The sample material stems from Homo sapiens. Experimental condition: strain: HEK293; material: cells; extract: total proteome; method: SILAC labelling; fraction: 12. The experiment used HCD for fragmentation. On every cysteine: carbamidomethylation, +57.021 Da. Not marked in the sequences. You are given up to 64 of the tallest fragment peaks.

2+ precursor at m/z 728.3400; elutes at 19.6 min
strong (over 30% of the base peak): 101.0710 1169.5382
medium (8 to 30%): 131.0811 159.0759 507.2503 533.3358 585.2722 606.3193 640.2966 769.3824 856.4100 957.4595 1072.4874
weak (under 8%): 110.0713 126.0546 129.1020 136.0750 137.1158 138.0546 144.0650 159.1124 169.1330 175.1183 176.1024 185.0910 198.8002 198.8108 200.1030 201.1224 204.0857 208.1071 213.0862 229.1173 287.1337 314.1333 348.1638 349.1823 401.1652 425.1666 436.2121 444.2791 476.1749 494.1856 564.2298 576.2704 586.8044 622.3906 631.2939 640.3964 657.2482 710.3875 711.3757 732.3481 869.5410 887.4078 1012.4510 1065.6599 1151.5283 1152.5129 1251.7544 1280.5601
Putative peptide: SAQPDTSYVASSSR
Match probability: 99%
Other contenders: none
Molecular formula: C59H94N18O25; Cleavages seen: 11 of 13; Species: Homo sapiens
Identified fragments:
1169.5382,y(11)
101.0710,imm Q
957.4595,y(9)
640.2966,y(12)-H2O 2+
159.0759,b(2)
507.2503,y(5)
131.0811,a(2)
769.3824,y(7)
606.3193,y(6)
856.4100,y(8)
1072.4874,y(10)
585.2722,y(11) 2+
287.1337,b(3)
436.2121,y(4)
314.1333,int. PDT
213.0862,int. PD
576.2704,y(11)-H2O 2+
1151.5283,y(11)-H2O
175.1183,y(1)
1280.5601,y(12)-NH3
1152.5129,y(11)-NH3
564.2298,int. PDTSY
185.0910,int. PD-CO
349.1823,y(3)
401.1652,int. PDTS
136.0750,imm Y
200.1030,int. AQ